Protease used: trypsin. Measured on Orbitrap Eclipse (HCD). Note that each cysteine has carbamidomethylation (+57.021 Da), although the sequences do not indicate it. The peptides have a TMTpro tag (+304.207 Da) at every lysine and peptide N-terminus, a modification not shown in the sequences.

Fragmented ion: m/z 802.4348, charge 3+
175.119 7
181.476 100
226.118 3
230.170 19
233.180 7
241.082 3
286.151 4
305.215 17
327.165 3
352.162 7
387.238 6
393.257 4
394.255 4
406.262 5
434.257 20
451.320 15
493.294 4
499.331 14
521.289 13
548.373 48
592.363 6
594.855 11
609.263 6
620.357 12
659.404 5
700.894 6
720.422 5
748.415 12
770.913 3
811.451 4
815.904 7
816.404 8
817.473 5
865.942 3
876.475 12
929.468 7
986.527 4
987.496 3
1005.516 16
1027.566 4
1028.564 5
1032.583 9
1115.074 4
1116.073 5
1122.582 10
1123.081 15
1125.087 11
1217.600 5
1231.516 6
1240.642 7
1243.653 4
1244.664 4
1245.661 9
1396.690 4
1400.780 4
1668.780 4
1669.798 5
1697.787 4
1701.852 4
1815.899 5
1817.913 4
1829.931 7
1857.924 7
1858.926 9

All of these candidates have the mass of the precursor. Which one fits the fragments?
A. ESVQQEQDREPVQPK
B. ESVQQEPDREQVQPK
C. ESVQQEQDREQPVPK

B fits best. Matched b and y ions per candidate: 14 for A, 16 for B and 13 for C.

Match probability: 99%
Annotated peaks: y2+ at 548.373 | b1+ at 434.257 | tag ion at 305.215 | b6+ at 1005.516 | y1+ at 451.320 | b2+ at 521.289 | b4+ at 748.415 | b3+ at 620.357 | b5+ at 876.475 | y7++ at 594.855 | b13+ M+1 at 1858.926 | b11++ M+1 at 816.404 | b13++ at 929.468 | a13+ at 1829.931 | b11++ at 815.904 | b13+ at 1857.924 | y9++ at 700.894 | a3+ at 592.363 | y3-NH3+ at 659.404 | a4+ at 720.422 | b8+ at 1217.600 | a1+ at 406.262 | y9+ at 1400.780 | y14++ at 986.527 | a2+ at 493.294